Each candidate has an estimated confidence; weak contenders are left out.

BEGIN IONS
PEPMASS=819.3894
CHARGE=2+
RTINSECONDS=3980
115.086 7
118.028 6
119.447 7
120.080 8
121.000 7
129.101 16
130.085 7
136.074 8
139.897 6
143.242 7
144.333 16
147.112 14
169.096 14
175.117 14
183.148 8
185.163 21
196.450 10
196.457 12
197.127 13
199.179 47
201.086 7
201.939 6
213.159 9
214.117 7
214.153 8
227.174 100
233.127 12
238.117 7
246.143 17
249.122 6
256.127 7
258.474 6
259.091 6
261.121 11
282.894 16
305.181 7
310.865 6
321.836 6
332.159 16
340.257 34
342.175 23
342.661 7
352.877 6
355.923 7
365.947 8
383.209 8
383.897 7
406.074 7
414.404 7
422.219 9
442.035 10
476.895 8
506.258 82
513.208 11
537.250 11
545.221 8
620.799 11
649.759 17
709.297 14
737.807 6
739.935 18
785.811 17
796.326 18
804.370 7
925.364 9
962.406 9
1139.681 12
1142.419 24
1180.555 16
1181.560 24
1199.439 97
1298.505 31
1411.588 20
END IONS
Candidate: LLLVGGC(+57.02)ESGDDSTSK
Match probability: 0.99
Modifications: carbamidomethylation on C7
Explained intensity: 46%
Bonds covered: 10 of 15
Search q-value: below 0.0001
Protein match: NBAS subunit of NRZ tethering complex (NBAS, A0A671WDC9)
Location: 241-256
Protein's organism: Sparus aurata
Measured neutral mass: 1636.764 Da
Ion assignments: y1-H2O = 129.101, y1-NH3 = 130.085, y1 = 147.112, internal LV-CO = 185.163, a2 = 199.179, internal LV = 213.159, internal VGG = 214.117, b2 = 227.174, b3 = 340.257, y4 = 422.219, y5 = 537.250, y13²⁺ = 649.759, y7 = 709.297, y8 = 796.326, y9 = 925.364, y11 = 1142.419, y12 = 1199.439, y13 = 1298.505, y14 = 1411.588

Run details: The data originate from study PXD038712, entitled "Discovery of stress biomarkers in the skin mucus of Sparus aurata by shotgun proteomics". Organism: Sparus aurata. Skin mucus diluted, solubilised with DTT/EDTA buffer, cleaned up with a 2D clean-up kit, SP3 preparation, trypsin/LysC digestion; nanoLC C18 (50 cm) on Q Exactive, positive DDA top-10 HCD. Sample details: material: skin mucus; treatment: repeated net-handling. Digested with trypsin. What were the spectra measured on? Q Exactive.